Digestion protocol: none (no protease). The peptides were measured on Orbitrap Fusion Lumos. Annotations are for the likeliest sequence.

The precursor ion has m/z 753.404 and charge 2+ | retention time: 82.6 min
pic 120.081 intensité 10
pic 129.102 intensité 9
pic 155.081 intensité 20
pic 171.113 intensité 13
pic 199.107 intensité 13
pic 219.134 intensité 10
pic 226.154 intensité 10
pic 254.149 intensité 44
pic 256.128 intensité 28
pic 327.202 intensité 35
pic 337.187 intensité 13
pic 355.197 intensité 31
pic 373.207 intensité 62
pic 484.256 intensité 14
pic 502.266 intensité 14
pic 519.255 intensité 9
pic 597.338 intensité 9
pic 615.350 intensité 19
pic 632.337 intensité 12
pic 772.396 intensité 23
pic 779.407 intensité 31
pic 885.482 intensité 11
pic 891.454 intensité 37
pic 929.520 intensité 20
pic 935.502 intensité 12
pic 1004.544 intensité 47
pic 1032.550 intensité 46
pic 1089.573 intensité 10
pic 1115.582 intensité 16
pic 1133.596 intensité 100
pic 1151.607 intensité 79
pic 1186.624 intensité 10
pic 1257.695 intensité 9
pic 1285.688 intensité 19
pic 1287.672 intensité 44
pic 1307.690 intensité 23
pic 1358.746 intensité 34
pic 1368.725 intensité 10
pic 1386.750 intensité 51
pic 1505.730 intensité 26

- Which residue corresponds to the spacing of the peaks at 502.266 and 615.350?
  The gap comes to 113.084. The residue that fits is leucine or isoleucine (L/I), residue mass 113.084.

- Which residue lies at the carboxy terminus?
  Threonine (T).

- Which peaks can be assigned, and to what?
  120.081 F immonium; 155.081 internal PG; 171.113 a2; 199.107 b2; 219.134 y2; 254.149 internal PGV; 256.128 b3; 327.202 a4; 337.187 b4-H2O; 355.197 b4; 373.207 y4; 484.256 b5-H2O; 502.266 b5; 597.338 b6-H2O; 615.350 b6; 891.454 y9; 1115.582 b11-H2O; 1133.596 b11; 1151.607 y11; 1287.672 b13; 1307.690 y13; 1358.746 a14; 1368.725 b14-H2O; 1386.750 b14

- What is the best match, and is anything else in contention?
  TPGVFIGKGFEPGVT (confidence 99%)

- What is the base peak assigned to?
  m/z 1133.596 corresponds to b11, i.e. the first 11 residues (TPGVFIGKGFE), charge 1+.